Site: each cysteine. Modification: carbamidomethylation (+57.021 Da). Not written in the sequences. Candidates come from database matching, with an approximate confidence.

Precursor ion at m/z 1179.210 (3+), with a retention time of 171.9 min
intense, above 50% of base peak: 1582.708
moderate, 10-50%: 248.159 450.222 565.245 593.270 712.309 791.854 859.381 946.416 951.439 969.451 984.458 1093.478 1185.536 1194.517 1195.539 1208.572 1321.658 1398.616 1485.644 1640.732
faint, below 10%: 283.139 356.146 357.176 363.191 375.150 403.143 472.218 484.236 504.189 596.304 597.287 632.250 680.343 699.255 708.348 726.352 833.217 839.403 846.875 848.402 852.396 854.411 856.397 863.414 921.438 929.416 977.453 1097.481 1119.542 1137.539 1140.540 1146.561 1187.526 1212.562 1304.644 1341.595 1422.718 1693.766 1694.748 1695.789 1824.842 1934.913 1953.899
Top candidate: EKPEEIQDPAALTSDAEQPSGFTFSFFDSDTK via the M+1 peak, probability 90%
Chemical formula: C156H228N36O58
Explained intensity: 75%
Cleavages seen: 23 of 31
Source protein: Nucleolar protein 8 (NOL8, Q76FK4)
Protein positions: 1023-1054
Precursor neutral mass: 3534.608 Da (M+1 peak)
Fragment matches: y14 1582.71, b8 969.45, y14²⁺ 791.85, y6 712.31, y8 946.42, y10 1194.52, b12 1321.66, y13 1485.64, y9 1093.48, y4 450.22, y2 248.16, y12 1398.62, y5 565.25, b8-H2O 951.44, b11 1208.57, y7 859.38, y15-H2O²⁺ 846.88, y11 1341.60, b31²⁺ 1694.75, b10 1137.54, b12-NH3 1304.64, b16 1695.79, b7 854.41, int PEE 356.15, b18-H2O 1934.91, b13 1422.72, b17 1824.84, b23-H2O²⁺ 1212.56, b4 484.24, b10-H2O 1119.54, int PEEIQ 597.29, int IQD 357.18, b16²⁺ 848.40, y3 363.19, int TSDA 375.15, int SDAE 403.14, b16-H2O²⁺ 839.40, b6-H2O 708.35

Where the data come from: Sample species: Homo sapiens. Protease: trypsin. Ion dissociation was performed by HCD.